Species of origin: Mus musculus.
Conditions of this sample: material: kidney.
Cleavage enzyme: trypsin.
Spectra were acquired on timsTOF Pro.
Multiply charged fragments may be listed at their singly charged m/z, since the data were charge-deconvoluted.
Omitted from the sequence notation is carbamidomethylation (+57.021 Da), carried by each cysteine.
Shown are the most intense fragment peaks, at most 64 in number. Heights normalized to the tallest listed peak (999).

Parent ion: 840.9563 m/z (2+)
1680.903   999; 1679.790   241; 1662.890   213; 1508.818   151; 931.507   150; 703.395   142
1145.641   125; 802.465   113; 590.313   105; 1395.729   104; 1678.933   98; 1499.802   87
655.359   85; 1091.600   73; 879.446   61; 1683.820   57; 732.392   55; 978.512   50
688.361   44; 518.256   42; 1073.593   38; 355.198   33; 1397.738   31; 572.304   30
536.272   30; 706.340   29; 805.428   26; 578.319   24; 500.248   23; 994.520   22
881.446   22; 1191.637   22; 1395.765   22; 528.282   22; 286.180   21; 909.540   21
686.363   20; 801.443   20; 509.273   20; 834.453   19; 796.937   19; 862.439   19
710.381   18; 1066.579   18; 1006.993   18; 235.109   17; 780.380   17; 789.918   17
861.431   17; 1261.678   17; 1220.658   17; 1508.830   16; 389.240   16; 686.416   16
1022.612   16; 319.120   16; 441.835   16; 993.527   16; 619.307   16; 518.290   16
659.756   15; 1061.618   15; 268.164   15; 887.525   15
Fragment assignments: 590.313 y5, 703.395 y6, 802.465 y7, 931.507 y8, 1145.641 y9, 1395.729 y11, 1508.818 y12, 805.428 y13(2+), 286.180 b3, 536.272 b5, 879.446 b7, 978.512 b8, 1091.600 b9, 1220.658 b10, 572.304 y5-H2O, 686.363 y6-NH3, 268.164 b3-H2O, 355.198 b4-H2O, 518.256 b5-H2O, 732.392 b6-H2O, 861.431 b7-H2O, 1073.593 b9-H2O, 1680.903 parent, 578.319 internal ISYK(hib)
Candidate sequences:
- ATISYK(hib)EVLEQVSK (good, 90%)
Chemical formula: C75H125N17O26 | Backbone bonds with an ion: 9 of 13 | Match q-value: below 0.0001 | Observed mass: 1679.898 Da | Order not shown by the fragments: S4-Y5, Q11-K14